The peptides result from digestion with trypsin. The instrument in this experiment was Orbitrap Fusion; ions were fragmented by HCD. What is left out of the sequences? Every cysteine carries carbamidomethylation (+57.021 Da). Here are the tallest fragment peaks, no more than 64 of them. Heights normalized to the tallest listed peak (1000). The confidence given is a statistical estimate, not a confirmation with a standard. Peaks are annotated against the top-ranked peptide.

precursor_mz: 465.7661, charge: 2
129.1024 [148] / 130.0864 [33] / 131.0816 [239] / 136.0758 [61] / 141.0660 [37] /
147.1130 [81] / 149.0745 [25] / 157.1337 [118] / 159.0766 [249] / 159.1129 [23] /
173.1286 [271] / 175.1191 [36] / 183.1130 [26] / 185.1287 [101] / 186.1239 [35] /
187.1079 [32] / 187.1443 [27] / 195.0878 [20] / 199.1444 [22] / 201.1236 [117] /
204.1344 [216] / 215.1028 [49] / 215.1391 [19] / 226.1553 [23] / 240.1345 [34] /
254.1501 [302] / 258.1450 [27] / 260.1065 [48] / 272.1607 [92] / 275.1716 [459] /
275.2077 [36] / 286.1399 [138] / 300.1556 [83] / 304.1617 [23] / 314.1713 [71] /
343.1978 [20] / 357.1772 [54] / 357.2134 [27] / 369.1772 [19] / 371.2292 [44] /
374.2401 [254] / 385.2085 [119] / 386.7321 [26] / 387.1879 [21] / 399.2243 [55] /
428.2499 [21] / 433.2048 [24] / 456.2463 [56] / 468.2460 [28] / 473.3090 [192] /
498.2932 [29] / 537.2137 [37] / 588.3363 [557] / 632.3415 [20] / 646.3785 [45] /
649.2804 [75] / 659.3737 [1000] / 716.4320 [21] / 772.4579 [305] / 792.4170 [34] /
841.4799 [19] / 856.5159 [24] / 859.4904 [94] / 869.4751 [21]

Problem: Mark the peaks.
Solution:
  147.1130 y1
  204.1344 y2
  275.1716 y3
  374.2401 y4
  473.3090 y5
  588.3363 y6
  659.3737 y7
  772.4579 y8
  386.7321 y8^2
  859.4904 y9
  159.0766 b2
  272.1607 b3
  343.1978 b4
  129.1024 y1-H2O
  130.0864 y1-NH3
  186.1239 y2-H2O
  187.1079 y2-NH3
  258.1450 y3-NH3
  357.2134 y4-NH3
  841.4799 y9-H2O
  141.0660 b2-H2O
  254.1501 b3-H2O
  131.0816 a2
  157.1337 int(LA-CO)
  173.1286 int(SL-CO)
  183.1130 int(SL-H2O)
  185.1287 int(LA)
  199.1444 int(VV)
  201.1236 int(SL)
  215.1028 int(DV)
  286.1399 int(ADV)
  300.1556 int(LAD)
  314.1713 int(DVV)
  385.2085 int(ADVV)
  387.1879 int(SLAD)
  399.2243 int(LADV)

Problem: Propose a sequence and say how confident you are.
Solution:
  ASLADVVAGK (firm, 99%)

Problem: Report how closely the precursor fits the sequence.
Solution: Expected m/z 465.7664; deviation -0.6 ppm.